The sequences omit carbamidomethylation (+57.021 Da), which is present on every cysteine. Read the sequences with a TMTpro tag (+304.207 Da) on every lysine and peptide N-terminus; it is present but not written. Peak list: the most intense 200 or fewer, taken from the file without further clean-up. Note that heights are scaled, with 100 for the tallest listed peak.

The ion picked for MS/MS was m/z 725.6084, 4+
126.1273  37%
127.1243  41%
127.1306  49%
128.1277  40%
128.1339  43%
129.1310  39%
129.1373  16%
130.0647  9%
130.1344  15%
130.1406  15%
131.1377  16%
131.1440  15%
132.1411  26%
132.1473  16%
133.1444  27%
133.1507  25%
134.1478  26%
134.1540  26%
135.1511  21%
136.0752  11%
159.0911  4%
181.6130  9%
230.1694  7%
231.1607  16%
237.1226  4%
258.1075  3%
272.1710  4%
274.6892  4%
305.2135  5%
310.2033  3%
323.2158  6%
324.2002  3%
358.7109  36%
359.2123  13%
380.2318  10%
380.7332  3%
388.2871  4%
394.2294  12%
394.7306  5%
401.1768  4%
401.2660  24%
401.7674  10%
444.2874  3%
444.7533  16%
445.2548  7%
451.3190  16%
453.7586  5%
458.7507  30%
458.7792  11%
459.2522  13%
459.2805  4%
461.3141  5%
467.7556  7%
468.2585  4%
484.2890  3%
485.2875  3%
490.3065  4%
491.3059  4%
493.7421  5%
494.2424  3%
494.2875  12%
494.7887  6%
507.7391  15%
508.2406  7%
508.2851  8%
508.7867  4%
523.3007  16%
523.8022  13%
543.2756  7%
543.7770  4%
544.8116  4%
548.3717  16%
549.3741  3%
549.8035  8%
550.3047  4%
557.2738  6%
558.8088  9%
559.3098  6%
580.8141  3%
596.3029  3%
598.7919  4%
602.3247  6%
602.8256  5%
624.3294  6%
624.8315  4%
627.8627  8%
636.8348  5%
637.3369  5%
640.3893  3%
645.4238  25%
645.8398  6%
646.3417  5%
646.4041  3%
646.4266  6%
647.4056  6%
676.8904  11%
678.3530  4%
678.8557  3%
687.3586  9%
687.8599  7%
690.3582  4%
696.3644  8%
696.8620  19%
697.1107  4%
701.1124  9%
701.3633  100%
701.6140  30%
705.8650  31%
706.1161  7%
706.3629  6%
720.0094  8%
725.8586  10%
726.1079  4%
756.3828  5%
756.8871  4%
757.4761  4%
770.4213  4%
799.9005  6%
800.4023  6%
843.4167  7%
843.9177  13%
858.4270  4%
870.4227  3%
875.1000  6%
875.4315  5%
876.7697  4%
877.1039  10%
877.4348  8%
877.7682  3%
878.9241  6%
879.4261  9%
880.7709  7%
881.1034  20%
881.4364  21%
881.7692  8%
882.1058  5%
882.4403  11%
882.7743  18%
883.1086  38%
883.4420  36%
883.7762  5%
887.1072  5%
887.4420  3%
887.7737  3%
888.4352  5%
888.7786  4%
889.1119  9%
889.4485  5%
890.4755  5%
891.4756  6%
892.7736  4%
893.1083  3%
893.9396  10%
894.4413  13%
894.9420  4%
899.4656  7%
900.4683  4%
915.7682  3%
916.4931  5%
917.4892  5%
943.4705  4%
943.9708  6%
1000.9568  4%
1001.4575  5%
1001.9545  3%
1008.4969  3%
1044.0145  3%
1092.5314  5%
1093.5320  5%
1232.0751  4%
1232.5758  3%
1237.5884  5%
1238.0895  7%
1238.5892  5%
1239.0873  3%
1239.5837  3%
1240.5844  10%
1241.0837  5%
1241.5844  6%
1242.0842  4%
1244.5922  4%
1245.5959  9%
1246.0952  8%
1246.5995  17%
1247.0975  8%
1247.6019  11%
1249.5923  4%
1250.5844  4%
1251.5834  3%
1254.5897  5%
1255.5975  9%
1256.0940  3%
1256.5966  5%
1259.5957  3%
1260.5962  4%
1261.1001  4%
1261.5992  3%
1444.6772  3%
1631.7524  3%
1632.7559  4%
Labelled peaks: 451.32 (y1 +K) | 548.37 (y2 +P) | 274.69 (y2^2) | 645.42 (y3 +P) | 323.22 (y3^2) | 401.27 (y4^2 +R) | 458.78 (y5^2 +D) | 523.30 (y6^2 +E) | 580.81 (y7^2 +D) | 624.33 (y8^2 +S) | 705.87 (y9^2 +Y) | 756.38 (y10^2 +T) | 799.90 (y11^2 +S) | 843.42 (y12^2 +S) | 893.94 (y13^2 +T) | 943.47 (y14^2 +V) | 461.31 (b1 +R) | 231.16 (b1^2) | 324.20 (b2^2 +W) | 507.74 (b5^2 +S(ph)AE) | 557.27 (b6^2 +V) | 696.86 (y9-H2O^2) | 358.71 (b3-H3PO4^2) | 394.23 (b4-H3PO4^2) | 916.49 (b5-H3PO4) | 458.75 (b5-H3PO4^2) | 508.29 (b6-H3PO4^2) | 558.81 (b7-H3PO4^2) | 598.79 (b7-H2O^2) | 602.32 (b8-H3PO4^2) | 645.84 (b9-H3PO4^2) | 696.36 (b10-H3PO4^2) | 878.92 (b13-H3PO4^2) | 1000.96 (b15-H3PO4^2) | 701.11 (parent-H3PO4^4) | 401.18 (internal EDR) | 136.08 (imm Y) | 159.09 (imm W) | 305.21 (cleaved tag) | 126.13 (tag reporter) | 127.12 (tag reporter) | 127.13 (tag reporter) | 128.13 (tag reporter) | 128.13 (tag reporter) | 129.13 (tag reporter) | 129.14 (tag reporter) | 130.13 (tag reporter) | 130.14 (tag reporter) | 131.14 (tag reporter) | 131.14 (tag reporter) | 132.14 (tag reporter) | 132.15 (tag reporter) | 133.14 (tag reporter) | 133.15 (tag reporter) | 134.15 (tag reporter) | 134.15 (tag reporter) | 135.15 (tag reporter) | 359.21 (b3-H3PO4^2 13C) | 394.73 (b4-H3PO4^2 13C) | 401.77 (y4^2 13C) | 459.25 (b5-H3PO4^2 13C) | 459.28 (y5^2 13C) | 508.24 (b5^2 13C) | 508.79 (b6-H3PO4^2 13C) | 523.80 (y6^2 13C) | 549.37 (y2 13C) | 559.31 (b7-H3PO4^2 13C) | 602.83 (b8-H3PO4^2 13C) | 624.83 (y8^2 13C) | 646.34 (b9-H3PO4^2 13C) | 706.36 (y9^2 13C) | 756.89 (y10^2 13C) | 800.40 (y11^2 13C) | 843.92 (y12^2 13C) | 879.43 (b13-H3PO4^2 13C) | 894.44 (y13^2 13C) | 894.94 (y13^2 13C2) | 917.49 (b5-H3PO4 13C) | 943.97 (y14^2 13C) | 1001.46 (b15-H3PO4^2 13C) | 1001.95 (b15-H3PO4^2 13C2)
Top hit: RWS(ph)AEVTSSTYSDEDRPPK (99%)
Chemical formula: C110[13C]14H194N29[15N]4O44P | Calculated mass: 2898.4046 Da | Precursor mass error: -0.0 ppm | Share of listed intensity explained: 55% | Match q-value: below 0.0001 | Protein match: ERBB receptor feedback inhibitor 1 (ERRFI1, Q9UJM3) | Residues: 300-318 | Observed mass: 2898.404 Da

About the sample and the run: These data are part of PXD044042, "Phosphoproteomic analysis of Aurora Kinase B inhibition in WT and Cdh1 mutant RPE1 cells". Material from Homo sapiens was analysed. Sample details: strain: RPE1; material: cells; tmt mix: wild type and Cdh1 mutant, barasertib and untreated. The peptides result from digestion with trypsin. The peptide ions were fragmented by HCD; the mass spectrometer was Orbitrap Eclipse.